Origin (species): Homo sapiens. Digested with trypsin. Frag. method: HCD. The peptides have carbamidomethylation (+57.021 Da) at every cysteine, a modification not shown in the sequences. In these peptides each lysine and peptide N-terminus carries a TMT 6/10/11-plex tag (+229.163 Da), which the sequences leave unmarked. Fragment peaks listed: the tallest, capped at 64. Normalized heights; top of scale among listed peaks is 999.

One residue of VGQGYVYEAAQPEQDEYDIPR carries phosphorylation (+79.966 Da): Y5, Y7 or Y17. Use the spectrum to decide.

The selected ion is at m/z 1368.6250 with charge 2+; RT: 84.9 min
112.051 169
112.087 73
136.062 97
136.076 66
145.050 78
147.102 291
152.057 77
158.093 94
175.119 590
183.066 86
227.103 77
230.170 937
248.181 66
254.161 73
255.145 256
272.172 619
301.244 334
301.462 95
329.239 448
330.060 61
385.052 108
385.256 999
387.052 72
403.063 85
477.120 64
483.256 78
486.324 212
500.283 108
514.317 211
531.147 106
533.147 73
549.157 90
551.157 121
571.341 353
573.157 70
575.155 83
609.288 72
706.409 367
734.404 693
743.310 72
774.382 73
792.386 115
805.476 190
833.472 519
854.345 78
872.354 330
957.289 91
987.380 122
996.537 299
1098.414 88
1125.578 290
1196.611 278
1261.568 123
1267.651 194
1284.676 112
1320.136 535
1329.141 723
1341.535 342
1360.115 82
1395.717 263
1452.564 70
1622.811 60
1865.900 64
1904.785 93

The modified site is Y17, giving VGQGYVYEAAQPEQDEY(ph)DIPR. A modification at Y17 accounts for y6 at 872.354, b7 at 996.537 and y10 at 1341.535, whereas one at Y7 does not. Putting the modification on Y17 matches b5 at 734.404, b6 at 833.472 and y10 at 1341.535; putting it on Y5 does not.

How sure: 99%
Peak assignments: 175.119 = y1 | 272.172 = y2 | 385.256 = y3 | 500.283 = y4 | 743.310 = y5 | 872.354 = y6 | 987.380 = y7 | 1341.535 = y10 | 329.239 = b1 | 514.317 = b3 | 571.341 = b4 | 734.404 = b5 | 833.472 = b6 | 996.537 = b7 | 1125.578 = b8 | 1196.611 = b9 | 1267.651 = b10 | 1395.717 = b11 | 158.093 = y1-NH3 | 254.161 = y2-H2O | 255.145 = y2-NH3 | 483.256 = y4-NH3 | 854.345 = y6-H2O | 1098.414 = y8-NH3 | 1452.564 = y11-NH3 | 301.244 = a1 | 486.324 = a3 | 706.409 = a5 | 805.476 = a6 | 1360.115 = p-NH3++ | 227.103 = int. PE | 112.087 = R-NH3 immonium | 136.076 = Y immonium | 230.170 = whole tag